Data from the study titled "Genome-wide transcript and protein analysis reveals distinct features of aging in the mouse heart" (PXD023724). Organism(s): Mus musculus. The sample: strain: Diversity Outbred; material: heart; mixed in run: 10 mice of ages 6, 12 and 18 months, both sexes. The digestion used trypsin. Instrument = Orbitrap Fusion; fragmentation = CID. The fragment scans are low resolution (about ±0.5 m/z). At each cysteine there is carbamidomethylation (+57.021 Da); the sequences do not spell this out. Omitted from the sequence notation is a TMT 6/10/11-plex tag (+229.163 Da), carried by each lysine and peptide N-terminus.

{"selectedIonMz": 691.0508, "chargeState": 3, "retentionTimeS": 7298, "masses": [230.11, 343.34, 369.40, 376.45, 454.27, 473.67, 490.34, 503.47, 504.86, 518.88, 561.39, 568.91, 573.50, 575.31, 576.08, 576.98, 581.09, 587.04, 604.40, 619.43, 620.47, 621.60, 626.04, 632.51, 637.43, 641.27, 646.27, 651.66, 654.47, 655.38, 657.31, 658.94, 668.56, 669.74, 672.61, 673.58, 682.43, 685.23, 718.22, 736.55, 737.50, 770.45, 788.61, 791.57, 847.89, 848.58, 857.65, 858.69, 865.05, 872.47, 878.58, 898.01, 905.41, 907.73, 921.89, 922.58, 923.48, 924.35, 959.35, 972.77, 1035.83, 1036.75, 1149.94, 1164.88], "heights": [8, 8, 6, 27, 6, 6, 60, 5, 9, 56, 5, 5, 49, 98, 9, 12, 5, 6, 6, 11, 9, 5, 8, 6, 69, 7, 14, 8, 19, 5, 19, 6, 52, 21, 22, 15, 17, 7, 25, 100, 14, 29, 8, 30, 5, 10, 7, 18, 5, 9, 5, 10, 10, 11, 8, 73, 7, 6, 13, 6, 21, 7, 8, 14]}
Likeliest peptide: LAENIHELWVM(ox)NK 99%
Elemental formula: C88[13C]8H153N21[15N]2O25S
Monoisotopic mass: 2070.1338 Da
Precursor mass error: -1.5 ppm
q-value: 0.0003
Protein: Ryanodine receptor 2 (Ryr2, E9Q401)
Species: Mus musculus
Neutral mass: 2070.131 Da
Order not fixed by the main ion series: A2-N4
Identified fragments: b1 = 343.34, y1 = 376.45, b6^2 = 454.27, y2 = 490.34, b8^2 = 575.31, y3-H2O = 619.43, y3 = 637.43, y8^2 = 651.66, b4 = 657.31, b9^2 = 668.56, prec-H2O^3 = 685.23, b10^2 = 718.22, y4 = 736.55, y4 M+1 = 737.50, b5 = 770.45, b11^2 = 791.57, b12^2 = 848.58, y12^2 = 865.05, b6 = 907.73, y5 = 922.58, y5 M+1 = 923.48, y6 = 1035.83, y7 = 1164.88